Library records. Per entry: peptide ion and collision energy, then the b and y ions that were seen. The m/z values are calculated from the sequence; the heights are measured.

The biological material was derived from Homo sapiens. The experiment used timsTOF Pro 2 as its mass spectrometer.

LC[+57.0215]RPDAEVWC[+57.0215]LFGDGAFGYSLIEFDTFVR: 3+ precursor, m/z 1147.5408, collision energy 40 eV
513.766;36[y8++] 522.303;38[y4] 564.269;27[b9++] 637.330;55[y5] 642.303;10[b5]
713.340;10[b6] 774.360;26[b12++] 784.399;49[y6] 797.401;83[y13++] 832.920;10[y14++]
860.385;39[b14++] 861.430;29[y15++] 913.441;23[y7] 924.414;38[b16++] 941.451;58[b8]
997.948;33[b17++] 1020.989;65[y18++] 1026.459;21[b18++] 1026.526;26[y8] 1107.990;38[b19++]
1127.530;11[b9] 1139.609;44[y9] 1151.506;100[b20++] 1157.546;21[y20++] 1208.048;59[b21++]
1226.642;27[y10] 1250.586;31[y21++] 1264.590;51[b22++] 1329.112;12[b23++] 1389.705;53[y11]
1400.645;20[b11] 1402.646;34[b24++] 1446.726;12[y12] 1547.713;11[b12] 1593.795;21[y13]

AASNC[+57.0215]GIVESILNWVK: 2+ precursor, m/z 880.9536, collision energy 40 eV
344.156;100[b4] 432.261;12[y3] 504.187;47[b5] 546.303;27[y4] 561.209;61[b6]
659.388;51[y5] 674.293;33[b7] 772.472;28[y6] 773.361;24[b8] 859.504;45[y7]
988.546;55[y8] 1087.615;54[y9] 1200.699;14[y10] 1257.720;26[y11] 1417.751;15[y12]

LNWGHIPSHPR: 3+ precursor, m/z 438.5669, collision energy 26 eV
228.134;7[b2] 272.172;17[y2] 409.231;21[y3] 422.233;20[y7++] 450.744;20[y8++]
496.263;25[y4] 543.783;7[y9++] 593.315;100[y5] 600.805;17[y10++] 608.294;24[b5]
706.399;29[y6] 843.458;17[y7] 900.480;47[y8]

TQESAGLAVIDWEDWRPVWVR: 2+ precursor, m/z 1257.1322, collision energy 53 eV
656.388;100[y5] 687.331;59[b7] 998.568;56[y7] 1085.547;63[b11] 1242.638;83[y9]
1428.717;27[y10] 1515.696;59[b14] 1543.744;32[y11]

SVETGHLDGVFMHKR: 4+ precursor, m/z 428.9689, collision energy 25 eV
286.160;76[y4++] 303.214;84[y2] 359.694;57[y5++] 440.273;84[y3] 495.253;86[y8++]
551.795;39[y9++] 571.313;100[y4] 718.382;49[y5] 989.499;57[y8]

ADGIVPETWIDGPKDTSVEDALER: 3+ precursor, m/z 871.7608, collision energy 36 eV
244.093;15[b3] 357.177;32[b4] 416.214;9[y7++] 417.246;6[y3] 456.245;38[b5]
488.283;18[y4] 553.298;8[b6] 603.310;3[y5] 631.815;17[y11++] 682.341;18[b7]
708.852;8[y13++] 783.388;8[b8] 822.907;8[y15++] 915.947;15[y16++] 918.453;6[y8]
966.471;6[y17++] 1030.992;7[y18++] 1079.519;100[y19++] 1082.552;6[b10] 1129.053;11[y20++]
1134.527;7[y10] 1155.560;11[b22++] 1214.106;5[y22++] 1271.619;3[y23++] 1416.697;8[y13]

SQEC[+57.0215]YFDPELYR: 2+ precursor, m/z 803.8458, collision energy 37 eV
338.182;78[y2] 345.140;74[b3] 451.266;29[y3] 505.171;43[b4] 668.234;29[b5]
677.362;100[y5] 792.389;78[y6] 815.303;47[b6] 930.330;16[b7] 939.457;14[y7]
1102.520;79[y8] 1262.551;76[y9] 1269.509;29[b10] 1391.594;46[y10]

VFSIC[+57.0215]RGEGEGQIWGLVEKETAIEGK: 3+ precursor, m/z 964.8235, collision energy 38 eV
333.177;11[y3] 334.176;100[b3] 446.261;28[y4] 502.767;13[y9++] 568.264;10[b10++]
618.346;21[y6] 637.354;10[y12++] 660.804;83[b12++] 717.346;41[b13++] 730.393;41[y13++]
810.385;22[b14++] 838.896;44[b15++] 895.438;23[b16++] 972.507;61[y18++] 1103.594;26[y10]
1135.520;24[b10] 1188.586;35[b21++] 1216.678;14[y11] 1224.105;43[b22++] 1273.700;24[y12]
1280.647;25[b23++] 1323.663;44[y24++] 1345.168;11[b24++] 1433.684;22[b13]

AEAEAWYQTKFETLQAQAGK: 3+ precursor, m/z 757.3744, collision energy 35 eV
201.087;57[b2] 272.124;83[b3] 275.171;39[y3] 301.666;48[y6++] 358.208;60[y7++]
401.167;60[b4] 403.230;26[y4] 408.732;23[y8++] 472.204;11[b5] 473.254;25[y9++]
474.267;47[y5] 602.326;92[y6] 610.835;38[y11++] 658.283;56[b6] 661.359;52[y12++]
715.410;10[y7] 725.388;21[y13++] 727.833;10[b12++] 806.920;47[y14++] 816.457;100[y8]
821.346;23[b7] 898.928;51[b15++] 899.960;79[y15++] 935.478;92[y16++] 945.500;73[y9]
949.405;11[b8] 1000.000;48[y17++] 1035.518;61[y18++] 1092.568;10[y10] 1100.039;30[y19++]
1321.711;59[y12] 1325.616;23[b11] 1454.659;12[b12] 1612.833;21[y14]

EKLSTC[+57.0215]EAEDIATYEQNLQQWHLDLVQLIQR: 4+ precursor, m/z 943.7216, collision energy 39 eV
371.229;30[b3] 524.734;29[b9++] 529.346;40[y4] 559.309;55[b5] 582.248;100[b10++]
617.867;31[y10++] 638.790;79[b11++] 657.404;35[y5] 674.308;21[b12++] 756.473;23[y6]
774.936;31[y12++] 806.364;42[b14++] 838.965;40[y13++] 848.382;13[b7] 869.557;10[y7]
895.507;59[y14++] 984.584;9[y8] 991.936;48[b17++] 1016.558;43[y16++] 1048.462;32[b9]
1048.478;29[b18++] 1081.079;26[y17++] 1097.668;10[y9] 1162.611;9[y18++] 1163.489;41[b10]
1213.135;39[y19++] 1234.727;19[y10] 1248.653;53[y20++] 1276.573;21[b11] 1305.195;19[y21++]
1347.610;19[b12] 1420.806;43[y11] 1448.657;10[b13] 1548.865;10[y12] 1558.238;26[b26++]

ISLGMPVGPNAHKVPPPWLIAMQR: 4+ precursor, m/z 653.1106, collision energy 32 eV
371.229;32[b4] 434.218;63[y3] 502.269;32[b5] 505.255;99[y4] 507.781;100[y8++]
556.308;36[y9++] 604.834;73[y10++] 618.339;67[y5] 654.368;77[y11++] 698.391;14[b7]
701.387;67[b14++] 718.416;55[y12++] 731.423;14[y6] 755.412;29[b8] 846.966;45[b17++]
917.503;36[y7] 996.548;55[b19++] 1014.555;15[y8] 1054.583;30[y19++] 1111.608;52[y9]
1208.661;15[y10]

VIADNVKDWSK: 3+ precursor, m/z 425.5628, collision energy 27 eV
420.224;49[y3] 496.246;83[y8++] 531.764;36[y9++] 535.251;76[y4] 663.346;68[y5]
762.414;37[y6] 876.457;49[y7] 991.484;100[y8] 1062.521;68[y9]

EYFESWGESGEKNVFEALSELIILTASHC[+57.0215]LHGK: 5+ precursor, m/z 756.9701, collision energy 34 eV
293.113;53[b2] 341.193;65[y3] 376.187;42[y6++] 419.703;13[y7++] 440.182;60[b3]
454.277;22[y4] 455.222;12[y8++] 505.745;78[y9++] 562.287;100[y10++] 569.224;16[b4]
614.308;27[y5] 618.830;48[y11++] 675.372;45[y12++] 731.914;72[y13++] 751.367;66[y6]
796.435;33[y14++] 821.855;53[b14++] 838.399;48[y7] 839.951;63[y15++] 842.336;11[b6]
896.493;31[y16++] 909.436;62[y8] 932.011;28[y17++] 959.910;49[b16++] 995.429;45[b17++]
1010.484;35[y9] 1070.067;57[y19++] 1119.601;11[y20++] 1123.568;22[y10] 1176.623;33[y21++]
1236.652;39[y11] 1240.670;12[y22++]